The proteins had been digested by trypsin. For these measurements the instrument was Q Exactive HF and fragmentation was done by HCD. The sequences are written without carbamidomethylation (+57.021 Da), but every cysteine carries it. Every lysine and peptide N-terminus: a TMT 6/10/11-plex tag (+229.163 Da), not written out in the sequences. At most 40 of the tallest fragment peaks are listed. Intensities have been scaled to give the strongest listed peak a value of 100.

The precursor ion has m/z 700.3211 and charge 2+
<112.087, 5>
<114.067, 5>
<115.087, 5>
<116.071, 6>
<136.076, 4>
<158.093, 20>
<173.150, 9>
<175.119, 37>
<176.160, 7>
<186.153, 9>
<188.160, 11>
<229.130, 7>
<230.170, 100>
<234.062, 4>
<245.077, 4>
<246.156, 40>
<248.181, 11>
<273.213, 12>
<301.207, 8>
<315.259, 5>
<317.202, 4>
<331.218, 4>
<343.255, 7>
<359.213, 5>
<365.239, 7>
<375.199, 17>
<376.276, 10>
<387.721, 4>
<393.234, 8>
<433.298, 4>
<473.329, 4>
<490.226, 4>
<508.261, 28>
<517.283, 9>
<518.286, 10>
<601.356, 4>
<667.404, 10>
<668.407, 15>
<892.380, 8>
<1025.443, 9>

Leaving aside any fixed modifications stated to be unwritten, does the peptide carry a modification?
No, there is none to report.

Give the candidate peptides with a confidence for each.
YDWSEDEAR [high, 99%]

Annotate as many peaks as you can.
230.17 is cleaved tag; 246.16 is y(2); 175.12 is y(1); 508.26 is b(2); 158.09 is y(1)-NH3; 375.20 is y(3); 1025.44 is b(6); 892.38 is y(7); 393.23 is b(1); 229.13 is y(2)-NH3; 365.24 is a(1); 112.09 is R-NH3 immonium; 136.08 is Y immonium; 490.23 is y(4)